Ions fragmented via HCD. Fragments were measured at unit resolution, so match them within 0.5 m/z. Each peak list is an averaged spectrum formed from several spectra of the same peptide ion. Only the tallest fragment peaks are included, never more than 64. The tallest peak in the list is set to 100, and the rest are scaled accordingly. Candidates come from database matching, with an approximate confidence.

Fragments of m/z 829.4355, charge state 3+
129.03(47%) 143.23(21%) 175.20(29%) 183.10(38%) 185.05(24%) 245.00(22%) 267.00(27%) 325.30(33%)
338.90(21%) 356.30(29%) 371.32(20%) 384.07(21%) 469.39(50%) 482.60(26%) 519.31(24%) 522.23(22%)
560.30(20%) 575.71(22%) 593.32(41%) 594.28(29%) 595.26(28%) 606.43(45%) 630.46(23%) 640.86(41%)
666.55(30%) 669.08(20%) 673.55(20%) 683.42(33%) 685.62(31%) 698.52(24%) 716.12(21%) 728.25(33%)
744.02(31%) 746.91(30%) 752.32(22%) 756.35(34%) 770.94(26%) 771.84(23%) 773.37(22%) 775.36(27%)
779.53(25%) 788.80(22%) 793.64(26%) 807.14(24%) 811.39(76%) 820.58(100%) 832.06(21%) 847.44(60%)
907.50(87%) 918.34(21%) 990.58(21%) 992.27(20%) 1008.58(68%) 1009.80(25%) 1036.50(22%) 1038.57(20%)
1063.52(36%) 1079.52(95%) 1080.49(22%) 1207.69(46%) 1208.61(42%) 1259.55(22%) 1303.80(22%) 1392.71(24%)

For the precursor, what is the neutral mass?
M = (m/z − 1.00728) × 3 = 2485.285 Da.

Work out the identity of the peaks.
y1 175.20
y4 519.31
y5 606.43
y7 820.58
y8 907.50
y9 1008.58
y10 1079.52
y11 1207.69
y12 2+ 669.08
y15 2+ 847.44
b3 356.30
b4 469.39
b7 793.64
y9-H2O 990.58
y10 isotope 1080.49
y11 isotope 1208.61

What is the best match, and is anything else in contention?
1) INKLPLNPM(+15.99)IEQATSTLSESQR (0.99)

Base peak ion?
The ion y7 gives the peak at m/z 820.58; it corresponds to the last 7 residues (TLSESQR), charge 1+.